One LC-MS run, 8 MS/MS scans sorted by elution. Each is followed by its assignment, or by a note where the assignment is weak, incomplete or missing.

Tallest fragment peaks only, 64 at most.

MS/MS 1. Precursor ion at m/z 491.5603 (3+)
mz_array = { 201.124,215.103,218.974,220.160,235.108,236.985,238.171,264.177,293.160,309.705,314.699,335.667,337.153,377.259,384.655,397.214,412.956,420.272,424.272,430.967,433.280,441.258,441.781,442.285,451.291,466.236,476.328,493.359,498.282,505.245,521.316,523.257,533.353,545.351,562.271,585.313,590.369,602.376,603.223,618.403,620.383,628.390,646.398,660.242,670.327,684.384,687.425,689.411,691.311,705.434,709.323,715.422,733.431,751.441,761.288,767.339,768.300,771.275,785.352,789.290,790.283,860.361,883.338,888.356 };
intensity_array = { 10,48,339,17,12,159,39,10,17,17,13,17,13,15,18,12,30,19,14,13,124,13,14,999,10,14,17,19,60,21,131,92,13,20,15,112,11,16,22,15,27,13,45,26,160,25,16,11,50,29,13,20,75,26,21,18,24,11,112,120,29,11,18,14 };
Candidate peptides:
1) SR(+6)S(ph)GEGEVSGLM(ox)R(+6): low
2) S(ph)R(+6)SGEGEVSGLM(ox)R(+6): very low
The site of the modification is ambiguous.
Taxon: Homo sapiens
Peak assignments (top candidate):
y2-CH4SO 264.177
y5(2+) 293.160
y3-CH4SO 377.259
y3 441.258
y4 498.282
b5-H3PO4 505.245
y5-CH4SO 521.316
b6-H3PO4 562.271
y5 585.313
b5 603.223
y6-CH4SO 620.383
b6 660.242
y6 684.384
b7-H3PO4 691.311
a7 761.288
b7-H2O 771.275
b7 789.290
a8 860.361
b8 888.356

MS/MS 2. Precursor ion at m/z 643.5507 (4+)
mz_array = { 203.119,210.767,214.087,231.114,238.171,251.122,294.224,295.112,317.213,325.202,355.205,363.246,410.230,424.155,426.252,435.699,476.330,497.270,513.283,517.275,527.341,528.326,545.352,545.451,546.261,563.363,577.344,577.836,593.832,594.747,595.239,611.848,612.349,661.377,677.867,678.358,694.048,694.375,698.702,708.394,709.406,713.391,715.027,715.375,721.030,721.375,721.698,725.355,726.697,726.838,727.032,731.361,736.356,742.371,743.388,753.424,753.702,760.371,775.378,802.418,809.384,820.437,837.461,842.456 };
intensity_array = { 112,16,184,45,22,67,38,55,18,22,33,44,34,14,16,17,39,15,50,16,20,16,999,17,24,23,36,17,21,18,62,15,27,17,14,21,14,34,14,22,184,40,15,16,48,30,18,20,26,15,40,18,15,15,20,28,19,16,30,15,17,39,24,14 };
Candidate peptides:
1) FM(ox)EQSR(+6)S(ph)PSVS(ph)PSK(+4)QPVSTSSK(+4): medium
2) FM(ox)EQS(ph)R(+6)SPSVS(ph)PSK(+4)QPVSTSSK(+4): very low
3) FM(ox)EQSR(+6)S(ph)PSVSPS(ph)K(+4)QPVSTSSK(+4): very low
The site of the modification is ambiguous.
Taxon: Homo sapiens
Peak assignments (top candidate):
b2-CH4SO 231.114
y2 238.171
b2 295.112
internal PSK(+4) 317.213
y3 325.202
y7(2+) 355.205
y8-H2O(2+) 410.230
b3 424.155
y4 426.252
b7-H3PO4(2+) 435.699
y5 513.283
y11(2+) 577.344
y12-H3PO4(2+) 611.848
y6 612.349
y13-H3PO4(2+) 661.377
y7 709.406
y15-H3PO4(2+) 753.424
y15(2+) 802.418
y8-NH3 820.437
y8 837.461

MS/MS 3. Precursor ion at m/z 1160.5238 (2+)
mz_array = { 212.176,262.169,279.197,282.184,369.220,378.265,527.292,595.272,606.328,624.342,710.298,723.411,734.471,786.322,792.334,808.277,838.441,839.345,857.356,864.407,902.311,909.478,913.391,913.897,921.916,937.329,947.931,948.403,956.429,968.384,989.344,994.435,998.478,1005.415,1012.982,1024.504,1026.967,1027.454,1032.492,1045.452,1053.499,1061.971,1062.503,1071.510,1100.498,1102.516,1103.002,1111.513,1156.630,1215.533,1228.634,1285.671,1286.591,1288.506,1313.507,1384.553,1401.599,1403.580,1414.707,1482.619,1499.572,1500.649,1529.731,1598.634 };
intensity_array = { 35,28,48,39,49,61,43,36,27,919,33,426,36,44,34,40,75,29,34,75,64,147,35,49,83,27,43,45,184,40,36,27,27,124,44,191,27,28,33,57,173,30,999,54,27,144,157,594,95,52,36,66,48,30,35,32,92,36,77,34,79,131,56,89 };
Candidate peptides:
1) T(ph)GSTSSK(+4)EDDYESDAATIVQK(+4): very low
2) TGSTSSK(+4)EDDYES(ph)DAATIVQK(+4): very low
3) TGSTSS(ph)K(+4)EDDYESDAATIVQK(+4): very low
4) TGSTS(ph)SK(+4)EDDYESDAATIVQK(+4): very low
The site of the modification is ambiguous.
Peak assignments (top candidate):
y2-NH3 262.169
y2 279.197
y3 378.265
y7 734.471
b10-H3PO4 994.435
y19-H2O(2+) 1032.492
parent-H3PO4(2+) 1111.513
y11 1228.634

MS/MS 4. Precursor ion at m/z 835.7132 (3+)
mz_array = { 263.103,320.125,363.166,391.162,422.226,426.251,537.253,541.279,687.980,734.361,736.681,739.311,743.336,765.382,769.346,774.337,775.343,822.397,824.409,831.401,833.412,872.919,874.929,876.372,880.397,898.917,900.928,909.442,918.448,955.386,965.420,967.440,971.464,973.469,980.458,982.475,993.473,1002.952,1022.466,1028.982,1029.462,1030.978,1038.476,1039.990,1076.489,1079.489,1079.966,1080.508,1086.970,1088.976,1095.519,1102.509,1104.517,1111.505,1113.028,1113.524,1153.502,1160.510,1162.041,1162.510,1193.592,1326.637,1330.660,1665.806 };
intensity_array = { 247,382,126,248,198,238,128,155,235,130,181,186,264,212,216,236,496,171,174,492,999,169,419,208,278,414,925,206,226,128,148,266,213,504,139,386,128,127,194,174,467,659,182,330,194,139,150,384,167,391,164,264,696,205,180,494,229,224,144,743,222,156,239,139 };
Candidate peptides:
1) AIFDGAST(ph)PTHHLSLHSDDSSTK selected as M+1: fairly high
2) AIFDGASTPT(ph)HHLSLHSDDSSTK selected as M+1: very low
The site of the modification is ambiguous.
Chemical formula: C103H159N30O41P
Matched intensity: 25%
Bond coverage: 11 of 22
Taxon: Homo sapiens
Peak assignments (top candidate):
internal FDG 320.125
internal FDGA 391.162
y4 422.226
y5 537.253
y7 739.311
y15-H2O(2+) 822.397
y15(2+) 831.401
y16-H3PO4(2+) 872.919
y8 876.372
y17(2+) 965.420
y19-H3PO4(2+) 980.458
y19(2+) 1029.462
y10 1076.489
b11-H3PO4 1080.508
y20(2+) 1086.970
y21-H3PO4(2+) 1111.505
y21(2+) 1160.510
y12 1326.637
b13-H3PO4 1330.660

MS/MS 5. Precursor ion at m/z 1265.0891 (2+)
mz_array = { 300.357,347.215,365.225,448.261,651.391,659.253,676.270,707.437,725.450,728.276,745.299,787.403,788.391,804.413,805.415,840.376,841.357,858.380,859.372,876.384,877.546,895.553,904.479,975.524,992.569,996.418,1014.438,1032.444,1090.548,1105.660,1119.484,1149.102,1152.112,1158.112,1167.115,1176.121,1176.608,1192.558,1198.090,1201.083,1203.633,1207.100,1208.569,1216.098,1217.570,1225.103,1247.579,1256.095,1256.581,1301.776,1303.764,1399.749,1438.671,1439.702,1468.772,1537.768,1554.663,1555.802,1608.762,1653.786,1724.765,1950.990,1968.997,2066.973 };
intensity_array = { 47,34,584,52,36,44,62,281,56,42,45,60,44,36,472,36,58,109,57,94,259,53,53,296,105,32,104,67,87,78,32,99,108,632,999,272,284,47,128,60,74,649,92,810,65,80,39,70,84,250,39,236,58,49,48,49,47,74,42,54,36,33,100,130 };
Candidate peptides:
1) AGMSSNQSISS(ph)PVLDAVPR(+6)T(ph)PSR(+6): high
Chemical formula: C85[13C]12H167N31O41P2S
Matched intensity: 53%
Bond coverage: 9 of 22
Taxon: Homo sapiens
Peak assignments:
y3-H2O 347.215
y3 365.225
y4-H3PO4 448.261
y12-H3PO4(2+) 651.391
b7-NH3 659.253
b7 676.270
y6-H3PO4 707.437
b8-H2O 745.299
y6-H2O 787.403
y6-NH3 788.391
y6 805.415
b9-H2O 858.380
b9-NH3 859.372
b9 876.384
y8-H3PO4 877.546
y7 904.479
y8 975.524
y9-H3PO4 992.569
b11-H3PO4 1032.444
y9 1090.548
y10-H3PO4 1105.660
y21-NH3(2+) 1192.558
y10 1203.633
parent-H3PO4(2+) 1216.098
parent-H2O(2+) 1256.095
parent-NH3(2+) 1256.581
y12-H3PO4 1301.776
y12 1399.749
y13-H3PO4 1468.772
b15 1554.663
y14-H3PO4 1555.802
y14 1653.786
b17 1724.765
b20-H3PO4 2066.973

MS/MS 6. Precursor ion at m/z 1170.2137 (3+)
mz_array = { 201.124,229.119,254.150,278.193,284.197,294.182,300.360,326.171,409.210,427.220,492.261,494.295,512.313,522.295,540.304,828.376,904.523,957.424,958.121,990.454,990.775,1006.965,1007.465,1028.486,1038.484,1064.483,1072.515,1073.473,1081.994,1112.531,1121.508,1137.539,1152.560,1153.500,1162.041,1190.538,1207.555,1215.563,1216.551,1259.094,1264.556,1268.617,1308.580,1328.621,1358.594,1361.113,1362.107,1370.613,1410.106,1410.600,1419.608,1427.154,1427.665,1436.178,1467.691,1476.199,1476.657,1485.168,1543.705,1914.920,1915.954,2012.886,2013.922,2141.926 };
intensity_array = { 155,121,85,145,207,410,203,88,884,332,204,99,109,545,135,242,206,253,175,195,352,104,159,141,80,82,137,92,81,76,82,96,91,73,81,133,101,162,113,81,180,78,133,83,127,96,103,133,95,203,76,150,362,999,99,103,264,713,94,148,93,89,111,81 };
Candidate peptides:
1) DLPTIPGVTSPSSDEPPMEASQSHLR(+6)NS(ph)PEDK(+4): medium
2) DLPTIPGVTSPSSDEPPMEASQS(ph)HLR(+6)NSPEDK(+4): very low
3) DLPTIPGVTSPSSDEPPMEAS(ph)QSHLR(+6)NSPEDK(+4): very low
The site of the modification is ambiguous.
Taxon: Homo sapiens
Peak assignments (top candidate):
a2 201.124
b2 229.119
internal PGV 254.150
b3 326.171
b4-H2O 409.210
b4 427.220
y4 492.261
b5-H2O 522.295
b5 540.304
y17(2+) 1006.965
y17(2+) 13C 1007.465
y22-H3PO4(2+) 1215.563
y23-H3PO4(2+) 1259.094
y22(2+) 1264.556
y24(2+) 1358.594
y27-H3PO4(2+) 1436.178
y27-NH3(2+) 1476.657
y27(2+) 1485.168

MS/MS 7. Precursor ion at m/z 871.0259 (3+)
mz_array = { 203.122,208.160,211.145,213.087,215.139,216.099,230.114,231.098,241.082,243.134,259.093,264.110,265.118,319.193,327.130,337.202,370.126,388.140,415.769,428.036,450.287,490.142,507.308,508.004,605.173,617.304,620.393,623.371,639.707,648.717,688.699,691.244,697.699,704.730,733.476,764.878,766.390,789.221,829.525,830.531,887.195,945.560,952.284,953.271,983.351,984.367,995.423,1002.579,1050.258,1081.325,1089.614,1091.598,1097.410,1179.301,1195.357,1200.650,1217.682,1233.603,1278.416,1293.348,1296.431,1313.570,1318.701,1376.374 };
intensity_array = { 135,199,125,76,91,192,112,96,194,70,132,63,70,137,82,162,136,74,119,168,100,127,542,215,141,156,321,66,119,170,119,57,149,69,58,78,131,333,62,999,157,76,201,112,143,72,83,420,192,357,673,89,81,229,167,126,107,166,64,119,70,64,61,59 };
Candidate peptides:
1) HGS(ph)GADS(ph)DYENTQSGDPLLGLEGK(+4): high
Chemical formula: C101H153[2H]4N29O48P2
Matched intensity: 68%
Bond coverage: 17 of 23
Taxon: Homo sapiens
Peak assignments:
y2 208.160
internal PL 211.145
internal DP 213.087
internal LE-CO 215.139
internal NT 216.099
internal TQ 230.114
internal LE 243.134
b3-H3PO4 264.110
y3-H2O 319.193
y3 337.202
y8(2+) 415.769
y4 450.287
b5 490.142
y5 507.308
b6 605.173
y6 620.393
b12-H3PO4(2+) 648.717
b12-H2O(2+) 688.699
b12(2+) 697.699
y7 733.476
b8-H3PO4 789.221
y8 830.531
b8 887.195
y9 945.560
b9-H3PO4 952.284
y10 1002.579
b9 1050.258
b10-H3PO4 1081.325
y11 1089.614
b10 1179.301
y12-NH3 1200.650
b11 1293.348
b12-H2O 1376.374

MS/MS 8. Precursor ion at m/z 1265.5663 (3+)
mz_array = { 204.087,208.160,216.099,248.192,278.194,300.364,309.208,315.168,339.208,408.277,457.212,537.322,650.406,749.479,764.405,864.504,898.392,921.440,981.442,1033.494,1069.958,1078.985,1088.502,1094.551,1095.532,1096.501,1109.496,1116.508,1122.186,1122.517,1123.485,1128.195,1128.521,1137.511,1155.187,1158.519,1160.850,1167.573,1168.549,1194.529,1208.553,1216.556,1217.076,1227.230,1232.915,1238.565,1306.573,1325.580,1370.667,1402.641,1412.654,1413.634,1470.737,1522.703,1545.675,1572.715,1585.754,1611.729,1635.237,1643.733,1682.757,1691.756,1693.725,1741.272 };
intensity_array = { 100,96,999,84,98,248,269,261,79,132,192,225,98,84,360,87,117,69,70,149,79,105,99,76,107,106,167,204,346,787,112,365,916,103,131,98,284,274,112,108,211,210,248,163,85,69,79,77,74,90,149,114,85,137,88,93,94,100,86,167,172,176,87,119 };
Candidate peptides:
1) SQVPPFDS(ph)HEVAEVGFSSNDDEDK(+4)DDDVIEVTGK(+4): low
2) SQVPPFDSHEVAEVGFS(ph)SNDDEDK(+4)DDDVIEVTGK(+4): very low
3) SQVPPFDSHEVAEVGFSS(ph)NDDEDK(+4)DDDVIEVTGK(+4): very low
The site of the modification is ambiguous.
Taxon: Homo sapiens
Peak assignments (top candidate):
y2 208.160
b2 216.099
y3 309.208
b3 315.168
y4 408.277
internal PPFD 457.212
y5 537.322
y6 650.406
y7 749.479
y8 864.504
y20-NH3(2+) 1088.502
y10 1094.551
y31(3+) 1160.850
parent-H3PO4(3+) 1232.915
y13 1470.737
y14 1585.754
y29(2+) 1643.733
y31-H3PO4(2+) 1691.756

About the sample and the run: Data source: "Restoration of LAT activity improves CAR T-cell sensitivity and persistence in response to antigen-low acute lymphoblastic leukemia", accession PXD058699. The sample analysed here came from Homo sapiens. Sample conditions: strain: Jurkat (CD22BBz CAR clone) co-incubated with NALM6; material: cells; time: 15 min co-incubation; extract: phosphopeptides (TiO2 and Fe-NTA enrichment); fraction: high pH fraction 11. The proteins were cleaved with trypsin. Spectra were acquired by HCD fragmentation; the instrument was Q Exactive HF-X.